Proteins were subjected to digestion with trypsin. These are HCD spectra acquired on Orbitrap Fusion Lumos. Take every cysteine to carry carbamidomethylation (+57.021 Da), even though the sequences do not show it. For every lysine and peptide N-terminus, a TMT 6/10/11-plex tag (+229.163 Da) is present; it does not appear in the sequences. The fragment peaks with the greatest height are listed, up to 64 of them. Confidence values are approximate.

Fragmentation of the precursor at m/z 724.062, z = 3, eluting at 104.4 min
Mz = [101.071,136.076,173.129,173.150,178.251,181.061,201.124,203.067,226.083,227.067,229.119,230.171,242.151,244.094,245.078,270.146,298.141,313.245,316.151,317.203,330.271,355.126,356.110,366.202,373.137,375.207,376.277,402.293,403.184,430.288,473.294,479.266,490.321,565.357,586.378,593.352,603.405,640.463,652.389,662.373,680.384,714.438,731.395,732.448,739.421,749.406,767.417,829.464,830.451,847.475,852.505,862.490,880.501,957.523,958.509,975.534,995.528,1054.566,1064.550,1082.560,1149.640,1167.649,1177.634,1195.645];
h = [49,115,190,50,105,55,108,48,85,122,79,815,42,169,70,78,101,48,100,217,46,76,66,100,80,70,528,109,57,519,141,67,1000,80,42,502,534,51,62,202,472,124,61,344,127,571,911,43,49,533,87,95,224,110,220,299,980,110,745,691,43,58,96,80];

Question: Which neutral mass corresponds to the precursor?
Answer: Computed: 2169.164 Da. Method: (m/z − 1.00728) × 3.

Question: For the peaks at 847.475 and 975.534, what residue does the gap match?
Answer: The residue matching the gap of 128.059 is glutamine (Q), residue mass 128.059.

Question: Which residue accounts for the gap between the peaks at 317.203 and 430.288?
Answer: Gap of 113.085 observed, consistent with residue mass 113.084 for leucine or isoleucine (L/I).

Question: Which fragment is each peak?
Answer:
490.321 → y2
995.528 → b7
767.417 → b5
230.171 → tag ion
1064.550 → b8-H2O
1082.560 → b8
749.406 → b5-H2O
603.405 → y3
847.475 → y5
376.277 → y1
430.288 → b2
593.352 → b3
680.384 → b4
732.448 → y4
975.534 → y6
880.501 → b6
958.509 → y6-NH3
317.203 → b1
662.373 → b4-H2O
173.129 → int. SL-CO
244.094 → int. QD
473.294 → y2-NH3
739.421 → a5
714.438 → y4-H2O
227.067 → int. DE-H2O
136.076 → Y immonium
1054.566 → a8
957.523 → y6-H2O
402.293 → a2
201.124 → int. SL
298.141 → int. SLD-H2O
316.151 → int. SLD
1177.634 → b9-H2O
862.490 → b6-H2O
852.505 → a6
373.137 → int. QDE
565.357 → a3
1195.645 → b9
229.119 → int. LD
355.126 → int. QDE-H2O
245.078 → int. DE
479.266 → y6-H2O^2+
652.389 → a4
1167.649 → a9
403.184 → int. SSLD
830.451 → y5-NH3
101.071 → Q immonium
203.067 → int. DS
829.464 → y5-H2O
586.378 → y3-NH3
242.151 → int. IQ

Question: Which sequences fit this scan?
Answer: {"SIYSSLDSIQDELNK": "99%"}

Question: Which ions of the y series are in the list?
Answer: y1, y2, y3, y4, y5 and y6.

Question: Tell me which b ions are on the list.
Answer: b1, b2, b3, b4, b5, b6, b7, b8 and b9.

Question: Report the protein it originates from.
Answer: Glycolate oxidase iron-sulfur subunit (Dhaf_4517, B8FWM0), residues 2 to 16.

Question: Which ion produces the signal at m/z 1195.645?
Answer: The annotation at m/z 1195.645 is b9, which stands for the first 9 residues (SIYSSLDSI), charge 1+.